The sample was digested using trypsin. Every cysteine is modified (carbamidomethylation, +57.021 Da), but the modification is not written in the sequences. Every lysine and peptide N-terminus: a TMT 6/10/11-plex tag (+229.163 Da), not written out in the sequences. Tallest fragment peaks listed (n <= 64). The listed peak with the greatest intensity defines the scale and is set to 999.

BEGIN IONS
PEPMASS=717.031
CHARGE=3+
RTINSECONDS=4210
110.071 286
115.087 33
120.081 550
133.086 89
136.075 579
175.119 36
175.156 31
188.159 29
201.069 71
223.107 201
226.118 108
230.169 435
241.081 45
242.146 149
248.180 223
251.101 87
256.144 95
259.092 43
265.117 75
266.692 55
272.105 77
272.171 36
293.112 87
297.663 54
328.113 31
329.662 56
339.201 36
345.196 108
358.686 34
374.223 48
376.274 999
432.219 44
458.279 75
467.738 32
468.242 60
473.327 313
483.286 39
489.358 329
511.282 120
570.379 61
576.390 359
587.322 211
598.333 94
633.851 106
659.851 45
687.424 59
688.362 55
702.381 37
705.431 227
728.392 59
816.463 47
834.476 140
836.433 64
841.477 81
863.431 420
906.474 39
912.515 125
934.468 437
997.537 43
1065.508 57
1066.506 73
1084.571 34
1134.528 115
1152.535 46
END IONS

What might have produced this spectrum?
DLEEFAMSYEESLK, 0.99

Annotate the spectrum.
- 376.274: y1+
- 136.075: Imm-Y
- 120.081: Imm-F
- 934.468: b6+
- 230.169: whole tag
- 863.431: b5+
- 576.390: y3+
- 489.358: y2+
- 705.431: y4+
- 587.322: b3+
- 223.107: internal SY-CO
- 834.476: y5+
- 1134.528: b8-H2O+
- 345.196: b1+
- 293.112: internal YE
- 251.101: internal SY
- 458.279: b2+
- 265.117: internal YE-CO
- 1066.506: b7+ M+1
- 687.424: y4-H2O+
- 1065.508: b7+
- 816.463: y5-H2O+
- 1152.535: b8+
- 241.081: internal EE-H2O
- 259.092: internal EE
- 997.537: y6+
- 906.474: a6+
- 1084.571: y7+

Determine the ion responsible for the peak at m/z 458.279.
That peak, m/z 458.279, is b2+: the first 2 residues (DL), charge 1+.

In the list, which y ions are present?
y1, y2, y3, y4, y5, y6 and y7.

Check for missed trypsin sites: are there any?
Count: 0.

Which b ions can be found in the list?
b1, b2, b3, b5, b6, b7 and b8.